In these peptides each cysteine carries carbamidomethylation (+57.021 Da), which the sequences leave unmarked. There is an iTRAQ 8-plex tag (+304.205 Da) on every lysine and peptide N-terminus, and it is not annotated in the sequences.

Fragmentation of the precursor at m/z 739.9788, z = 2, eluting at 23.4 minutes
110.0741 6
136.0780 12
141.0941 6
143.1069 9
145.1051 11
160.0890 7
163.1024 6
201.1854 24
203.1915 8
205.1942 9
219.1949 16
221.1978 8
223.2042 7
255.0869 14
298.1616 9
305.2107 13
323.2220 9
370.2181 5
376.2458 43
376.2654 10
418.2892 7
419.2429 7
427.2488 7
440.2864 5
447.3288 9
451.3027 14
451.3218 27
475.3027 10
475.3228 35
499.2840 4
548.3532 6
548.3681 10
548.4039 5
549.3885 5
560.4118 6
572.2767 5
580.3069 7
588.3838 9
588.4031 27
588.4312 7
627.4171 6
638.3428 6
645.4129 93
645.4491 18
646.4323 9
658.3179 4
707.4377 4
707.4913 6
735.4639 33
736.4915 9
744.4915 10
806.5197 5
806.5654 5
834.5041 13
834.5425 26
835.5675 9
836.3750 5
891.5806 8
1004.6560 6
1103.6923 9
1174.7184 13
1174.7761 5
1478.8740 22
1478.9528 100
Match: AVLFVPPK
Confidence: 99%
Modified residues: only the fixed ones
Elemental formula: C58[13C]14H119N15[15N]2O15
Calculated mass: 1477.9482 Da
Precursor mass error: -3.5 ppm
Explained intensity: 52%
Bond coverage: 7 of 7
Fragment annotation: 451.3218 y1, 548.3681 y2, 645.4129 y3, 744.4915 y4, 1004.6560 y6, 1103.6923 y7, 376.2458 b1, 475.3228 b2, 588.4031 b3, 735.4639 b4, 834.5425 b5, 627.4171 y3-H2O, 447.3288 a2, 560.4118 a3, 1478.9528 prec, 305.2107 tag ion

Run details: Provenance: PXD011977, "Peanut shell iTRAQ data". Material from Arachis hypogaea was analysed. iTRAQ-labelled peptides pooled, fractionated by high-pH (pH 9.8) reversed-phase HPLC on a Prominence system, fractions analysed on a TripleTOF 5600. Experimental condition: run type: fraction series; material: shell; extract: high-pH reversed-phase peptide fraction; itraq channels: mixed treatment conditions. Protease used: trypsin. The instrument in this experiment was TripleTOF 5600.